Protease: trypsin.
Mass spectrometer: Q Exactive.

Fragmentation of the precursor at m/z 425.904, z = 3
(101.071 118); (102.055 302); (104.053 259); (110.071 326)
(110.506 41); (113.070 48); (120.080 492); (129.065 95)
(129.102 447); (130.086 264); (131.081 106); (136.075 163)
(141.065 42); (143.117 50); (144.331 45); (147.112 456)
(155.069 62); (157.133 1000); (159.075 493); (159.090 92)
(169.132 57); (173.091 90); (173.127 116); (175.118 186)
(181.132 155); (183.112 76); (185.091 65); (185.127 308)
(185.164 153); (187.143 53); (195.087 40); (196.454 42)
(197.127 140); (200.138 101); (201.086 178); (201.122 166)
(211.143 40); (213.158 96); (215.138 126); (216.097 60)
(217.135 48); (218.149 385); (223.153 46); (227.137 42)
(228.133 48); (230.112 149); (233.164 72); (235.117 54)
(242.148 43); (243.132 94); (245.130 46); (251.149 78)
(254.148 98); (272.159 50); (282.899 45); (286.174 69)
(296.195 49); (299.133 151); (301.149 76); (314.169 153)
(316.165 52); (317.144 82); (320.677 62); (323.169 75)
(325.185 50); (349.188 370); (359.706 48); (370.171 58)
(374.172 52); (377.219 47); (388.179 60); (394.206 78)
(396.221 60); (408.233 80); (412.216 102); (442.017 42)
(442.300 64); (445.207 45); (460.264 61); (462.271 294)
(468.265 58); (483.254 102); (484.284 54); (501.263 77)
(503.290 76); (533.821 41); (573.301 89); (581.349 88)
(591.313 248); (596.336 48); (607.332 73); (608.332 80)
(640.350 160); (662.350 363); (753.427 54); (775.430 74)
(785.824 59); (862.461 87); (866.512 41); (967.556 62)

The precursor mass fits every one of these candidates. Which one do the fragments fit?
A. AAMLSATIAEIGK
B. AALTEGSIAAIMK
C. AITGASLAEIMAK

C, namely AITGASLAEIMAK.

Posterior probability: 0.99
Fragment ions: imm(E) = 102.055, imm(M) = 104.053, y1-H2O+ = 129.102, y1-NH3+ = 130.086, y1+ = 147.112, a2+ = 157.133, b2+ = 185.127, y2-H2O+ = 200.138, y2-NH3+ = 201.122, int GAS = 216.097, y2+ = 218.149, int TGA = 230.112, int ITG-H2O = 254.148, int ITG = 272.159, b3+ = 286.174, int LAE = 314.169, int IMA = 316.165, int TGAS = 317.144, y6-NH3++ = 323.169, b4-H2O+ = 325.185, y3+ = 349.188, int EIM = 374.172, b5-H2O+ = 396.221, int AEIM = 445.207, y4+ = 462.271, b6-H2O+ = 483.254, b6+ = 501.263, y5-H2O+ = 573.301, y5+ = 591.313, b7-H2O+ = 596.336, y6+ = 662.350, y7+ = 775.430, y8+ = 862.461